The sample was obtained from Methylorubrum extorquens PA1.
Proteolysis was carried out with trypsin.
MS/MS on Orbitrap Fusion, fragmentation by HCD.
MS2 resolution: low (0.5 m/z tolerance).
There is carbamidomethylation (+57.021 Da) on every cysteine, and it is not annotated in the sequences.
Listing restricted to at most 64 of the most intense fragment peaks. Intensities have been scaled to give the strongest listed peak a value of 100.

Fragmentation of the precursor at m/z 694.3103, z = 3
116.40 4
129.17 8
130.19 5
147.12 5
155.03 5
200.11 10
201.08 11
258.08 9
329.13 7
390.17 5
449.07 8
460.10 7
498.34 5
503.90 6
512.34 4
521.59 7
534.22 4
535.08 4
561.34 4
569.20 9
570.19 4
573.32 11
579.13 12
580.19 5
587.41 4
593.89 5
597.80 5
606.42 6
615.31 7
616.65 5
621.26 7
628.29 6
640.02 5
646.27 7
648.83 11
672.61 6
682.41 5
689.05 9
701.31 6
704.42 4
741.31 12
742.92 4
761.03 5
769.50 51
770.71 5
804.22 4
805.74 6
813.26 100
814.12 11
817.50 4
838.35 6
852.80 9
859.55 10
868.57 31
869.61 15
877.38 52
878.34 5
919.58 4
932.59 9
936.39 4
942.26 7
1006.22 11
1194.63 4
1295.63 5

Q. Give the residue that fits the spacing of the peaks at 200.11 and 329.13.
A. For a gap of 129.02, the match is glutamate (E), with residue mass 129.04.

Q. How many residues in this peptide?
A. Residues: 23.

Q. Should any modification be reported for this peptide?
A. No, none to report.

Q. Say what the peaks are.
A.
147.12 → y1 +K
919.58 → y10
503.90 → y11^2+ +S
569.20 → y12^2+ +M
1194.63 → y13 +G
597.80 → y13^2+
1295.63 → y14 +T
741.31 → y16^2+ +GQ
769.50 → y17^2+ +G
813.26 → y18^2+ +S
877.38 → y19^2+ +Q
200.11 → b3 +AGA
329.13 → b4 +E
838.35 → b19^2+
201.08 → y2-17
258.08 → y3-17
579.13 → y19-18^3+
129.17 → b2 or y1-18
932.59 → b21^2+ or y20-18^2+

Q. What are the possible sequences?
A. AGAEQSGGQTGMSGGERGGMGAK, probability 0.99